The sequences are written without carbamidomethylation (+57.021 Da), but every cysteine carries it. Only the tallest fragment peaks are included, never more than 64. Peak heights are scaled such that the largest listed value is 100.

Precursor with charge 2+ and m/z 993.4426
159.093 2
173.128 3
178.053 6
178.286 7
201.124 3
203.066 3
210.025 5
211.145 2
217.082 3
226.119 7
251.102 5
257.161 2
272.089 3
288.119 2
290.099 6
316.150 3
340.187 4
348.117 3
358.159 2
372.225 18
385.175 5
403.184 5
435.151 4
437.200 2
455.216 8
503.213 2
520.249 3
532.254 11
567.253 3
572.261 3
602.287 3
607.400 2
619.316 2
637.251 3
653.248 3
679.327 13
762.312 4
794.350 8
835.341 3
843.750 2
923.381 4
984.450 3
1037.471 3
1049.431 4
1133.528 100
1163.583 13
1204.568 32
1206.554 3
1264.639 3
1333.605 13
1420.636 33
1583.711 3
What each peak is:
* 372.225 = y3 +PQK
* 532.254 = y4 +C
* 679.327 = y5 +F
* 794.350 = y6 +D
* 923.381 = y7 +E
* 1133.528 = y9 +PL
* 1204.568 = y10 +A
* 1333.605 = y11 +E
* 1420.636 = y12 +S
* 1583.711 = y13 +Y
* 201.124 = b2 +LS
* 316.150 = b3 +D
* 403.184 = b4 +S
* 257.161 = y2-H2O
* 385.175 = b4-H2O
* 835.341 = b8-H2O
* 173.128 = a2
* 984.450 = precursor-H2O^2
* 203.066 = SD internal
* 211.145 = PL internal
* 217.082 = SE internal
* 226.119 = PQ internal
* 251.102 = SY internal
* 272.089 = SDS-H2O internal
* 288.119 = SEA internal
* 290.099 = SDS internal
* 340.187 = PLE internal
* 358.159 = LED internal
* 455.216 = PLED internal
* 762.312 = PLEDFC internal
Peptide: LSDSYSEAPLEDFCPQK (confident, 99%)
Elemental formula: C86H128N20O32S | Precursor error: -0.9 ppm | Matched intensity: 80% | Backbone bonds with an ion: 12 of 16 | Taxon: Mus musculus | Neutral mass: 1984.871 Da | Termini: one end was not made by the enzyme

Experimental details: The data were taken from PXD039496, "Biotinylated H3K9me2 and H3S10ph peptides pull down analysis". The sample analysed here came from Mus musculus. Sample conditions: strain: EGFP-SSC cell line; material: spermatogonial stem cell lysate; treatment: H3K9me2 peptide bait; time: 48 h differentiation co-culture; extract: biotin-streptavidin peptide pull-down, on-bead digest. Digestion was done with trypsin. The mass spectrometer used for acquisition was Orbitrap Fusion Lumos. Multiply charged fragments may be listed at their singly charged m/z, since the data were charge-deconvoluted.